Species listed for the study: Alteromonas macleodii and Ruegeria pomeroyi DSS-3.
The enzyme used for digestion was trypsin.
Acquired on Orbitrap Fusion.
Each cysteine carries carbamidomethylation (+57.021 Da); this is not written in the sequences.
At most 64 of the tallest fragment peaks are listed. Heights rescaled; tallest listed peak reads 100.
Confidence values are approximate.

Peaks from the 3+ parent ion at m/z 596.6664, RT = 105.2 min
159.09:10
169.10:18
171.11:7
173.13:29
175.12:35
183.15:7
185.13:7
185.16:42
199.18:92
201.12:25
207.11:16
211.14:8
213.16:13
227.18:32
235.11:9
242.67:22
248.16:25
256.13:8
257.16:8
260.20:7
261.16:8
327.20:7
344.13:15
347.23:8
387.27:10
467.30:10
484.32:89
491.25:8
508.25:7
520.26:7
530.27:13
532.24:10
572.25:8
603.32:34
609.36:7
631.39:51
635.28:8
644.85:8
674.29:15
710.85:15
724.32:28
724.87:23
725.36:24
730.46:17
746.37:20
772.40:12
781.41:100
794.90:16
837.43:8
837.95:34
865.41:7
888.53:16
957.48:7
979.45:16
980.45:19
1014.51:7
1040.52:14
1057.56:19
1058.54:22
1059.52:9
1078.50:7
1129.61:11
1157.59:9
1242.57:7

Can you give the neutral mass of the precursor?
1786.977 Da, where the mass equals 3 times (m/z − 1.00728).

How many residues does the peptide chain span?
15 amino acid residues.

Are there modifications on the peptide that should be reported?
None.

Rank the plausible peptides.
LLLCREDGTVFPLVR
Chance of being right: 0.99
Other possibilities: n/a

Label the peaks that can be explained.
int TV-CO (173.13) | y1+ (175.12) | int PL-CO (183.15) | int LV-CO (185.16) | a2+ (199.18) | int TV (201.12) | int PL (211.14) | int LV (213.16) | b2+ (227.18) | y4++ (242.67) | y2-NH3+ (257.16) | y3+ (387.27) | y4-NH3+ (467.30) | y4+ (484.32) | y5+ (631.39) | y11++ (644.85) | y12++ (724.87) | y12++ M+1 (725.36) | y6+ (730.46) | y13-H2O++ (772.40) | y13++ (781.41) | y14++ (837.95) | y8+ (888.53) | b8+ (957.48) | b9-H2O+ (1040.52) | b9+ (1058.54) | b10+ (1157.59)